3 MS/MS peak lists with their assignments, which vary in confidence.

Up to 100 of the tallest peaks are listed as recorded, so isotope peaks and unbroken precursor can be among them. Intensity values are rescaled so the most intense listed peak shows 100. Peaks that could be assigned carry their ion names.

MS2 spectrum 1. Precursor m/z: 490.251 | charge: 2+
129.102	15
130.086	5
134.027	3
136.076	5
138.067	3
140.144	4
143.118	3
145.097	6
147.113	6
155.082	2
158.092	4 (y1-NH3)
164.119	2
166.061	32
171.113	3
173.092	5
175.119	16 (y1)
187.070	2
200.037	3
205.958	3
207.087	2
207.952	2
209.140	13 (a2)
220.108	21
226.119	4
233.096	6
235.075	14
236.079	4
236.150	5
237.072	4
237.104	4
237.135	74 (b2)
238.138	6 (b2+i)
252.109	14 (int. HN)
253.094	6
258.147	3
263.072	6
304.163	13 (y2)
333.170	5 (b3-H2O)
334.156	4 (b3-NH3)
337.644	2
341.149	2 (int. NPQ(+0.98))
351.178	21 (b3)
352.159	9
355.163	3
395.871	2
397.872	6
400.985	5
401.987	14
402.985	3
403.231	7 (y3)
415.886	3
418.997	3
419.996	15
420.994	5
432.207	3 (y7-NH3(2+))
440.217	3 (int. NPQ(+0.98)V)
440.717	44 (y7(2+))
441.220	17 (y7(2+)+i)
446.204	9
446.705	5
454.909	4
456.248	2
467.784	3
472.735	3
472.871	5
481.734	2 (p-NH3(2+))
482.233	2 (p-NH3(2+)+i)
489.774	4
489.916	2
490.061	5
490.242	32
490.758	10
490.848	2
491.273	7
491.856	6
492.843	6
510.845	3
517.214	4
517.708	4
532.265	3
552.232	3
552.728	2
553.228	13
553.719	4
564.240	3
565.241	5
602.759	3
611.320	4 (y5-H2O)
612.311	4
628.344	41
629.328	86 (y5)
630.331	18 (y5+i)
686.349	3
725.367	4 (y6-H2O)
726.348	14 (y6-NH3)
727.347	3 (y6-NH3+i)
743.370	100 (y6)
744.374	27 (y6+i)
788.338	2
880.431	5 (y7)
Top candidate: VHNPQ(+0.98)VER
Confidence: confident
Close rivals: none close
Intensity explained: 53% | Bond coverage: 6 of 7 | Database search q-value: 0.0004 | Order not shown by the fragments: P4-Q5

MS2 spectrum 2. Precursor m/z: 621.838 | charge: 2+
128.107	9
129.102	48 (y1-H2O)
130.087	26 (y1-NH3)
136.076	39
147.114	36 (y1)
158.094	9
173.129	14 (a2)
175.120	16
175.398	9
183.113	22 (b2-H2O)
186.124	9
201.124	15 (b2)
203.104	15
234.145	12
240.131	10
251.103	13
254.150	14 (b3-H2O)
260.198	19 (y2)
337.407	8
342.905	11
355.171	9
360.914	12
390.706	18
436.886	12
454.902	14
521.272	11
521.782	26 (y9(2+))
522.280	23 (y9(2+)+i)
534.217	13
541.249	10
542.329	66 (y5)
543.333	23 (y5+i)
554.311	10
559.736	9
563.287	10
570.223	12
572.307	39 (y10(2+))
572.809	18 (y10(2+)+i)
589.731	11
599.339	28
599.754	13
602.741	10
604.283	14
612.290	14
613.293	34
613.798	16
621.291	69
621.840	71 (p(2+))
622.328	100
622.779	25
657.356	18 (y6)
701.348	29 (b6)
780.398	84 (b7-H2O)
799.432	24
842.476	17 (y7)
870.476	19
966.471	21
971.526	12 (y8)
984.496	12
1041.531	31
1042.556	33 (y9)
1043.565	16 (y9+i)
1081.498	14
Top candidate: VTAEK(+57.02)DPANLK
Confidence: likely
Close rivals: none close

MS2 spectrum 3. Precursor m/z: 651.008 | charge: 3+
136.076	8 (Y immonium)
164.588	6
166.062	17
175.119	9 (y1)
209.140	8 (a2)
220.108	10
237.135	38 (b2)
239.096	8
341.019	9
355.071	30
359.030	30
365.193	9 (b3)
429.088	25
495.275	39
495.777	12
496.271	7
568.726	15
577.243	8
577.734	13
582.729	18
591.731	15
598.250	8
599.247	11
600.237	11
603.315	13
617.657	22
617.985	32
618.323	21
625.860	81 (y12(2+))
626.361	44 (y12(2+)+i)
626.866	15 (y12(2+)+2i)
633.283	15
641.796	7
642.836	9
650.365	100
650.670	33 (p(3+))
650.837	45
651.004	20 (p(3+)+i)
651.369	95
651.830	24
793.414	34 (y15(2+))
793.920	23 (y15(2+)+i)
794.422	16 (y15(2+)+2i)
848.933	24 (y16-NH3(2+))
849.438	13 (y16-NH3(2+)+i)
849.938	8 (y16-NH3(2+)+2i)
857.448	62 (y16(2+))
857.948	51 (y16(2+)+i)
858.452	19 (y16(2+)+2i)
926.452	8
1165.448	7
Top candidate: VHQGYDHRGVALSAGVQR picked at isotope +1
Confidence: possible
Close rivals: none close

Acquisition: Proteolysis was carried out with trypsin. MS/MS on LTQ Orbitrap Elite, fragmentation by HCD.